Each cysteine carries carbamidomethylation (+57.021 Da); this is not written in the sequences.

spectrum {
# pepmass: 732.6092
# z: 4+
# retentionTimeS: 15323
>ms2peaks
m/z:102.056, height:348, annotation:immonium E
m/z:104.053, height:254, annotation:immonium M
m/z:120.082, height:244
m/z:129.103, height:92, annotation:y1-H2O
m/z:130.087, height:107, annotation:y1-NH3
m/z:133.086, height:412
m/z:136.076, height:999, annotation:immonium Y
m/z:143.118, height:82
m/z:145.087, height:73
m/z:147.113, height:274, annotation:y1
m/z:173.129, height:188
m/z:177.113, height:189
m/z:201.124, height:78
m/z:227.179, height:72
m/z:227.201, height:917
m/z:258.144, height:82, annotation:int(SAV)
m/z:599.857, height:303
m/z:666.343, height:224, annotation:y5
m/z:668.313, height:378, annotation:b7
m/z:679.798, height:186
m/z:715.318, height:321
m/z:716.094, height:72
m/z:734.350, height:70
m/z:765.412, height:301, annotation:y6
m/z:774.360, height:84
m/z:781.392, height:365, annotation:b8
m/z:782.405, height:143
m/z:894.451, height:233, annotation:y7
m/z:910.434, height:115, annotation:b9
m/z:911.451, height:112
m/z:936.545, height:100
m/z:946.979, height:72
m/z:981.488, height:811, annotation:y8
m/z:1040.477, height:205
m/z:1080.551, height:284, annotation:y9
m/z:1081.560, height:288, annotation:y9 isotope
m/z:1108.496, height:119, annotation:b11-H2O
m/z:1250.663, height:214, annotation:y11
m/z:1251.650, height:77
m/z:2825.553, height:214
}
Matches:
1. MPDGPVALEESYSAVMGIVSEVEQYVK [90%]
Mods: none; Matched intensity: 57%; Bonds covered: 10 of 26; Residues whose order the peaks leave open: M1-A7, E10-M16, G17-I18, E23-V26

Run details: Source organism: Homo sapiens. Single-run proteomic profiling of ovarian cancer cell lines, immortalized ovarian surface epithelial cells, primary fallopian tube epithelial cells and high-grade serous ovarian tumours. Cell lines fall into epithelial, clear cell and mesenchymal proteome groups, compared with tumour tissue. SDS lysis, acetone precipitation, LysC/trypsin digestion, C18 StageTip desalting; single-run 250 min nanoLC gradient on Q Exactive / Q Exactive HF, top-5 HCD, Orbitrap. Sample details: material: cell line; strain: TOV112D. Digestion of the proteins employed trypsin. Fragmentation used: HCD.